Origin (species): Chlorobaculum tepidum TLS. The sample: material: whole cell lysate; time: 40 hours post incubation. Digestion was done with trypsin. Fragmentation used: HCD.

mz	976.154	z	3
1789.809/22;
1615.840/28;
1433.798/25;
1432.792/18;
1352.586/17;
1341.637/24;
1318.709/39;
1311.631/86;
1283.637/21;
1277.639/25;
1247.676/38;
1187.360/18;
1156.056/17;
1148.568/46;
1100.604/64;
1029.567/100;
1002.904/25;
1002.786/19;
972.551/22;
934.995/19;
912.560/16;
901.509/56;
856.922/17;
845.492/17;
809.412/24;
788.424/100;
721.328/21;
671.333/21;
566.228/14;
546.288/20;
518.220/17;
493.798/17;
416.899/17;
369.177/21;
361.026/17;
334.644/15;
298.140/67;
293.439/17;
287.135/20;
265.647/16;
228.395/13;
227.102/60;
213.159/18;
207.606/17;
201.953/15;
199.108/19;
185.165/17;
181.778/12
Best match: LGATLHESPNAGYPEAAFAGALGVTLGGER
Est. probability: 0.90
Alternative assignments: none close
Formula: C129H200N36O42
Share of listed intensity explained: 59%
Backbone bonds with an ion: 11 of 29
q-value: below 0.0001
Neutral mass: 2925.440 Da
Residues whose order the peaks leave open: L1-S8, P9-G12, P14-A16, G23-G27, G28-R30
Matched peaks: 1029.567 [y11] | 788.424 [y8] | 1311.631 [b13] | 298.140 [internal PEA] | 1100.604 [y12] | 227.102 [internal PE] | 901.509 [y9] | 1148.568 [b12] | 1318.709 [y14] | 1247.676 [y13] | 1615.840 [y17] | 809.412 [b8] | 972.551 [y10] | 1283.637 [b27++] | 369.177 [internal PEAA] | 287.135 [y2-NH3] | 199.108 [internal PE-CO]